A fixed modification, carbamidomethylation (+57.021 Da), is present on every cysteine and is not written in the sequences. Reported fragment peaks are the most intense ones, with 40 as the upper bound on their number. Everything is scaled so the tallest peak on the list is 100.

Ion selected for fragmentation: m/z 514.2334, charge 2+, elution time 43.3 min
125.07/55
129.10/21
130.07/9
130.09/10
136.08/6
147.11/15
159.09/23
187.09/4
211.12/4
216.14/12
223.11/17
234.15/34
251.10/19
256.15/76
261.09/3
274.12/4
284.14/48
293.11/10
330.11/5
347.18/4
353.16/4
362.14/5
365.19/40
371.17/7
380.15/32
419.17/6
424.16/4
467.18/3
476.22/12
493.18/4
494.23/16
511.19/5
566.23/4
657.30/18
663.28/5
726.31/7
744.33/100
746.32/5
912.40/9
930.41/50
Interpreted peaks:
- 147.11: y1
- 234.15: y2
- 365.19: y3
- 494.23: y4
- 657.30: y5
- 744.33: y6
- 930.41: y7
- 284.14: b2
- 371.17: b3
- 663.28: b5
- 129.10: y1-H2O
- 130.09: y1-NH3
- 216.14: y2-H2O
- 347.18: y3-H2O
- 476.22: y4-H2O
- 726.31: y6-H2O
- 912.40: y7-H2O
- 353.16: b3-H2O
- 256.15: a2
- 223.11: int(SY-CO)
- 251.10: int(SY)
- 261.09: int(EM)
- 274.12: int(WS)
- 293.11: int(YE)
- 362.14: int(SYE-H2O)
- 380.15: int(SYE)
- 424.16: int(YEM)
- 511.19: int(SYEM)
- 566.23: int(WSYE)
- 136.08: immonium Y
- 159.09: immonium W
Suggested sequence: PWSYEMSK
Conf.: secure
Alternatives: nothing close
Modified residues: none | Molecular formula: C47H66N10O14S | Explained intensity: 87% | Cleavages seen: 7 of 7 | Protein's organism: Homo sapiens | Neutral mass: 1026.452 Da | Stretches of unproven order: none

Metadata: Source species: Homo sapiens. Fragmentation = HCD.